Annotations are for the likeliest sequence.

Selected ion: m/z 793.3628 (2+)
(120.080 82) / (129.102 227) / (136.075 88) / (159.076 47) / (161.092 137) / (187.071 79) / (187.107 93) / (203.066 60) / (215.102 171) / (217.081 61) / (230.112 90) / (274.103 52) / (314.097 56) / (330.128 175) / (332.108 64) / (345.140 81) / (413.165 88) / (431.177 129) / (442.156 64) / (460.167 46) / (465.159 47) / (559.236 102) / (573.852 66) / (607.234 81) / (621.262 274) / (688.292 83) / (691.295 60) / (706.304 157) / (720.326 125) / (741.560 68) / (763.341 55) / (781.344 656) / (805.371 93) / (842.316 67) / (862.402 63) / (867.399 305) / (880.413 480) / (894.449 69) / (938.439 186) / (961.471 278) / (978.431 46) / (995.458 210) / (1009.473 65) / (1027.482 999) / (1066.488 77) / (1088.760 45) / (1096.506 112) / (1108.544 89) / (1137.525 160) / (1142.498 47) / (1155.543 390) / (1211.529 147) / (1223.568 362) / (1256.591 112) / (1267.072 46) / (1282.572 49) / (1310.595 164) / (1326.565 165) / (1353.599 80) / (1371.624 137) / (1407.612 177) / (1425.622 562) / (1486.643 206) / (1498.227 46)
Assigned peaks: 120.08 = imm(F) | 159.08 = internal DA-CO | 161.09 = y2 | 187.07 = internal DA | 187.11 = a2 | 203.07 = internal DS | 215.10 = b2 | 217.08 = internal DT | 230.11 = internal TQ | 274.10 = internal SDA | 314.10 = internal DDT-H2O | 330.13 = b3 | 332.11 = internal DDT | 345.14 = y4-H2O | 413.17 = b4-H2O | 431.18 = b4 | 460.17 = y5-H2O | 465.16 = internal FDSD | 559.24 = b5 | 607.23 = y6-H2O | 688.29 = b6-H2O | 706.30 = b6 | 763.34 = y7-H2O | 781.34 = y7 | 805.37 = b7 | 862.40 = y8-H2O | 880.41 = y8 | 961.47 = b8 | 1009.47 = y9-H2O | 1027.48 = y9 | 1108.54 = b9 | 1137.53 = y10-H2O | 1155.54 = y10 | 1223.57 = b10 | 1256.59 = y11 | 1310.60 = b11 | 1353.60 = y12-H2O | 1371.62 = y12 | 1407.61 = b12-H2O | 1425.62 = b12 | 1486.64 = y13
Top candidate: VDDTQFVRFDSDAA
Confidence: 0.99
Other possibilities: none in contention
Mods: none | Molecular formula: C68H100N18O26 | Monoisotopic mass: 1584.7056 Da | Precursor mass error: +3.4 ppm | Intensity explained: 73% | Precursor neutral mass: 1584.711 Da | Residues the ladder does not order: none

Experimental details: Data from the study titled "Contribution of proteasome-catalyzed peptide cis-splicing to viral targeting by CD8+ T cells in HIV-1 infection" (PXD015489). Sample organism: Homo sapiens. Conditions of this sample: strain: C8166; material: T cell line cells; treatment: uninfected; extract: HLA class I-bound peptides (W6/32 immunoprecipitation). Data were acquired on peptides that had not been treated with a protease. The mass spectrometer was Orbitrap Fusion Lumos.